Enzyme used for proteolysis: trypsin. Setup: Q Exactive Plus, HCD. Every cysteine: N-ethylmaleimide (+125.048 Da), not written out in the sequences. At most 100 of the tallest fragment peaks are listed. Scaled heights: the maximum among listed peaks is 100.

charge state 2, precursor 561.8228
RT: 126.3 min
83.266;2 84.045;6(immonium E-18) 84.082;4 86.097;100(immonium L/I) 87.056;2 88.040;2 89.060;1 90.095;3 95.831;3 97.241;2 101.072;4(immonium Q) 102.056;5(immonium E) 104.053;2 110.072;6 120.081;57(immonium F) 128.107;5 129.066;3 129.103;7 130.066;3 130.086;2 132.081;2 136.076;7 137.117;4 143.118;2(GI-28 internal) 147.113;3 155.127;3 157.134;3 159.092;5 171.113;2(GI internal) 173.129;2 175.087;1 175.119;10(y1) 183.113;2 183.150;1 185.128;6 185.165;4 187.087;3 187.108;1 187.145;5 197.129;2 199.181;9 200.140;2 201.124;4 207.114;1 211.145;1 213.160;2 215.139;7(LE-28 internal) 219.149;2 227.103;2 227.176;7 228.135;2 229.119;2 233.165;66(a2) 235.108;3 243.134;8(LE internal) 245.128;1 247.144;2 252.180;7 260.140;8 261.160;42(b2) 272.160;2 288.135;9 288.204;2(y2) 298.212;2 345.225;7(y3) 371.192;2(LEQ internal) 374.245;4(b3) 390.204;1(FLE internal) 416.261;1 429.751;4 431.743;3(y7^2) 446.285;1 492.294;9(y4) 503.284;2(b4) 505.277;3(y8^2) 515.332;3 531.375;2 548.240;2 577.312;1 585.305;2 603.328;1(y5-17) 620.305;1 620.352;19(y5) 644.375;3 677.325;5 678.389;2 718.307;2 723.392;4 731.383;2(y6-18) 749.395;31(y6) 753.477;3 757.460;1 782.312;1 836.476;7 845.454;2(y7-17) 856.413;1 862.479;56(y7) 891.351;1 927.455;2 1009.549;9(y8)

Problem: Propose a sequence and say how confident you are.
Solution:
1) LFLEQFGIR (99%)

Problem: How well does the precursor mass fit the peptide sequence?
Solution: The deviation from the calculated m/z of 561.8189 is +6.9 ppm.

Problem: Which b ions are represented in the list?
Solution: b2, b3 and b4.

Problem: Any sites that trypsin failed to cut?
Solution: None were missed.

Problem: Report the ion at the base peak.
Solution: m/z 86.097: immonium L/I, the immonium ion of leucine or isoleucine.